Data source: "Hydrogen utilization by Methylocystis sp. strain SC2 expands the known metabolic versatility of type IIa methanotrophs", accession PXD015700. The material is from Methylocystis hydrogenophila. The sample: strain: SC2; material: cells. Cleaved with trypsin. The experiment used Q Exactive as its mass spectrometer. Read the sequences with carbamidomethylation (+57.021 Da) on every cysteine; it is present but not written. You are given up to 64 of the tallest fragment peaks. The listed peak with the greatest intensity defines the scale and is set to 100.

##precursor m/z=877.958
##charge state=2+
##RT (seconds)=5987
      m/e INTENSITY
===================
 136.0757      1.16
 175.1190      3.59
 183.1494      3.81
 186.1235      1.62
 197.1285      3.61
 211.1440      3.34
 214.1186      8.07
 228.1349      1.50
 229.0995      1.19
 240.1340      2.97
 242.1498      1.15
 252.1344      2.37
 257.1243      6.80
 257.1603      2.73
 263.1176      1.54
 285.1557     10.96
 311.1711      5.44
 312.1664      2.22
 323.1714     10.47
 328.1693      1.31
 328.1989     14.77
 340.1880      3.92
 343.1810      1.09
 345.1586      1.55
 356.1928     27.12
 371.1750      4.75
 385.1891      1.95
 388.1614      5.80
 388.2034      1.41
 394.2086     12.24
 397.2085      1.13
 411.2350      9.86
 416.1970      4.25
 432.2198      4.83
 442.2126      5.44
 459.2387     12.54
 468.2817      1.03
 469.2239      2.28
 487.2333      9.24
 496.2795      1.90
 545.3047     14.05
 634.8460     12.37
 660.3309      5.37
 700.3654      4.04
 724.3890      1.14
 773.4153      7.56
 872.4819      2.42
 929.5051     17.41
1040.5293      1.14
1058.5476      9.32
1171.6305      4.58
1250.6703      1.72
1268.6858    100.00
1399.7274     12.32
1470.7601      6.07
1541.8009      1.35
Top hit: GGVAAMPLEGVIDLGAER
Chance of being right: 99%
Other possibilities: -
Modifications: none | Formula: C75H127N21O25S | Intensity explained: 79% | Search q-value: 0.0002
Ion assignments:
175.12	y1+
183.15	int(PL-CO)
186.12	a3+
211.14	int(PL)
214.12	b3+
228.13	int(GVA)
229.10	int(MP)
242.15	int(VAA)
257.16	a4+
285.16	b4+
328.20	a5+
340.19	int(PLE)
356.19	b5+
371.18	int(AAMP)
397.21	int(PLEG)
432.22	y4+
459.24	a6+
469.22	b6-H2O+
487.23	b6+
496.28	int(PLEGV)
545.30	y5+
634.85	y12++
660.33	y6+
700.37	y13++
773.42	y7+
872.48	y8+
929.51	y9+
1040.53	y10-H2O+
1058.55	y10+
1171.63	y11+
1250.67	y12-H2O+
1268.69	y12+
1399.73	y13+
1470.76	y14+
1541.80	y15+